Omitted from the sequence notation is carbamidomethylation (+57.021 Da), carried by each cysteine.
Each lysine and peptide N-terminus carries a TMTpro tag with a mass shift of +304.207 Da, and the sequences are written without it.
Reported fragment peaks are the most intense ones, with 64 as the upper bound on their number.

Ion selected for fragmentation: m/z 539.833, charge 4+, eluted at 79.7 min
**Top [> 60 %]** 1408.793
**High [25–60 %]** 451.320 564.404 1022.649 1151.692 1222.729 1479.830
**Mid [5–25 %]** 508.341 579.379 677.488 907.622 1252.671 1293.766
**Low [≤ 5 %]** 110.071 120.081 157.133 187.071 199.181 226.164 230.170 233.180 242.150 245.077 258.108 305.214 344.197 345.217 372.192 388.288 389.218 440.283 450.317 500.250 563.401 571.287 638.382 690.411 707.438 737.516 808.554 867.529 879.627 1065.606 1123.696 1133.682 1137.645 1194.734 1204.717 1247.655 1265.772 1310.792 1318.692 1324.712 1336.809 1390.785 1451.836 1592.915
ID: KAVDEAADALLK (confidence 0.99)
Modifications: only the fixed ones; Formula: C78[13C]21H169N17[15N]6O28; Monoisotopic mass: 2155.3034 Da; Matched intensity: 79%; Cleavages seen: 11 of 11; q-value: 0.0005; Taxon: Rattus norvegicus; Precursor neutral mass: 2155.303 Da; Residues the ladder does not order: none
Fragment ions: 187.07 -> internal AD, 226.16 -> y1++, 245.08 -> internal DE, 258.11 -> internal AAD, 305.21 -> cleaved tag, 451.32 -> y1+, 564.40 -> y2+, 638.38 -> b7-H2O++, 677.49 -> y3+, 737.52 -> b1+, 808.55 -> b2+, 879.63 -> a3+, 907.62 -> b3+, 1022.65 -> b4+, 1123.70 -> a5+, 1133.68 -> b5-H2O+, 1151.69 -> b5+, 1194.73 -> a6+, 1204.72 -> b6-H2O+, 1222.73 -> b6+, 1265.77 -> a7+, 1293.77 -> b7+, 1390.79 -> b8-H2O+, 1408.79 -> b8+, 1451.84 -> a9+, 1479.83 -> b9+, 1592.92 -> b10+

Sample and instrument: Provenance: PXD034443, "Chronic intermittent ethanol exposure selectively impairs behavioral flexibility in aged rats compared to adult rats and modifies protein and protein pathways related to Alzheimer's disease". Source organism: Rattus norvegicus. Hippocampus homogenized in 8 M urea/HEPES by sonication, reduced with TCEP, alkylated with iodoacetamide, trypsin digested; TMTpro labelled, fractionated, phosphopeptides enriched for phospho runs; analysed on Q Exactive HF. The sample: material: hippocampus; time: young adult (8 weeks old at start); tmt mix: ethanol gavage and water gavage rats; fraction: 4. The digesting enzyme was trypsin. These spectra were measured on Q Exactive HF.